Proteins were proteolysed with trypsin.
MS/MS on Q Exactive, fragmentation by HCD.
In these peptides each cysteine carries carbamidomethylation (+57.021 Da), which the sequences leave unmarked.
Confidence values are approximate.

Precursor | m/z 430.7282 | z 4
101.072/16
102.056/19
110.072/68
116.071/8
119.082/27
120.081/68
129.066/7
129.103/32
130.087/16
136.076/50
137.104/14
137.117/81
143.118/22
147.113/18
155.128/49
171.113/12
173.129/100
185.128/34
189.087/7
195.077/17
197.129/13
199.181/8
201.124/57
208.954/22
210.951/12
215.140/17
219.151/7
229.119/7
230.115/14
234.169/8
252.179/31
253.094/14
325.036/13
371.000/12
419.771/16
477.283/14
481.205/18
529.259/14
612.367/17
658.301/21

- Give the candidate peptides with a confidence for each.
  DLHDANTDLIGR[Label:13C(6)15N(4)]HPK[Label:13C(6)15N(2)]
Estimated confidence: 0.99

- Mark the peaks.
  - H immonium, 110.072
- y(1)-H2O, 137.117
- y(1), 155.128
- a(2), 201.124
- b(2), 229.119
- y(2)-H2O, 234.169
- y(2), 252.179
- y(7)++, 419.771
- y(8)++, 477.283
- b(4), 481.205
- y(5), 612.367

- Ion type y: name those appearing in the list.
  y1, y2, y5, y7 and y8.

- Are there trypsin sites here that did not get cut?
  Missed cleavages: none.

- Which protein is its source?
  Monocarboxylate transporter 1 (SLC16A1, P53985, Homo sapiens), residues 225 to 239.